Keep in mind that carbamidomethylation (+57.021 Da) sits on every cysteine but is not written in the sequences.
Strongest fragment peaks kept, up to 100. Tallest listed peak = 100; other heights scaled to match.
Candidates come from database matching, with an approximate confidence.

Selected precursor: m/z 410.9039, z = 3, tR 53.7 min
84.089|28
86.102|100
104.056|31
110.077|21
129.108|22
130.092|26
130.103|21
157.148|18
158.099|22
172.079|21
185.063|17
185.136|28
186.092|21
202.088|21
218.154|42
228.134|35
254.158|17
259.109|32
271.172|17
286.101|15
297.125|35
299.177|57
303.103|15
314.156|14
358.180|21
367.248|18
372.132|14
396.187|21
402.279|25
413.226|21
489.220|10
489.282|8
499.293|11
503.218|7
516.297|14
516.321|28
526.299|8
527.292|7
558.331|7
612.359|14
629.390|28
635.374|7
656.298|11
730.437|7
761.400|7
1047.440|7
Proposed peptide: VSNGMILNAIAK
Confidence: 99%
PTMs: none; Elemental formula: C53H95N15O16S; Error: +7.9 ppm; Explained intensity: 22%; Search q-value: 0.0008; Precursor neutral mass: 1229.690 Da; Order taken from the database: V1-G4, A9-I10, A11-K12
Annotated peaks: y(2) 218.154, y(4) 402.279, y(5) 516.321, b(4) 358.180, b(5) 489.220, y(1)-18 129.108, y(1)-17 130.092, y(5)-17 499.293, immonium M 104.056

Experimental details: Recorded for this sample: organism: Helicobacter pylori. Proteins were subjected to digestion with trypsin.